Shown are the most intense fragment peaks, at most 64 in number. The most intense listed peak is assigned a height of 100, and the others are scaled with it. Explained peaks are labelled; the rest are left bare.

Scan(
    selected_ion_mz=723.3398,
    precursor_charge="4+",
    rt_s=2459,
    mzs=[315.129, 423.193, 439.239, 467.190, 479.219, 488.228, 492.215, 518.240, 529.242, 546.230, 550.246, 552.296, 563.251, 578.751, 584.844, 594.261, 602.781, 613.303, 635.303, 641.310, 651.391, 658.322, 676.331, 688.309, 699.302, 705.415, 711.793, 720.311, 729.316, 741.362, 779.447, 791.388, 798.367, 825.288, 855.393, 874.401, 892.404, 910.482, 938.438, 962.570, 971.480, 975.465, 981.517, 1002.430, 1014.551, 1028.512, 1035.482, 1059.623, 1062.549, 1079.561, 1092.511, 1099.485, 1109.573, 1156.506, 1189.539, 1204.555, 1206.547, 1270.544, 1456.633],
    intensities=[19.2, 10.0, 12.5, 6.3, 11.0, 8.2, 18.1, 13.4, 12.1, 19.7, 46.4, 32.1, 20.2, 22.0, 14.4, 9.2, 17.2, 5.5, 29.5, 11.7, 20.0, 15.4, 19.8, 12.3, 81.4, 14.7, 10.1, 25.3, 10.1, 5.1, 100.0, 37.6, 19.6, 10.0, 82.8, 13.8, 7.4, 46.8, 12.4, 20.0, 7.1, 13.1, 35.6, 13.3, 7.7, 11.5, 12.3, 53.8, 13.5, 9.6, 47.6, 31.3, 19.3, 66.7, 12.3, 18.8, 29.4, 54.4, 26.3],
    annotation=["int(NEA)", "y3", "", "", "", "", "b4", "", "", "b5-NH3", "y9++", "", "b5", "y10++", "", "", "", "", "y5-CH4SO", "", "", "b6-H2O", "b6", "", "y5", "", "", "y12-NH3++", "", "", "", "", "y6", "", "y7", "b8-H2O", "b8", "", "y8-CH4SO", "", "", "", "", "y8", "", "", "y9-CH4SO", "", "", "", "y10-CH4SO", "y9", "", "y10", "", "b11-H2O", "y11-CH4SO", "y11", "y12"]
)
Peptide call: TFNEALDTTQTVIWNGPM[Oxidation]GVFEM[Oxidation]EK (secure, 99%)
Mods: oxidation on M18 and oxidation on M23
Elemental formula: C127H192N30O43S2
Monoisotopic mass: 2889.3201 Da
Error: +3.5 ppm
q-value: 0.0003
From protein: Phosphoglycerate kinase 1, chloroplastic (PGK1, Q9LD57)
Location: 382-406
Observed mass: 2889.330 Da
Order not fixed by the main ion series: T1-E4, D7-T8, T9-I13, F21-E22, M23-K25

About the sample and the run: Sample organism: Arabidopsis thaliana. Sample conditions: strain: Col-0; time: 2.5 weeks growth; medium: soil, 16 hour photoperiod. Proteins were subjected to digestion with trypsin. Instrument of acquisition: Q Exactive.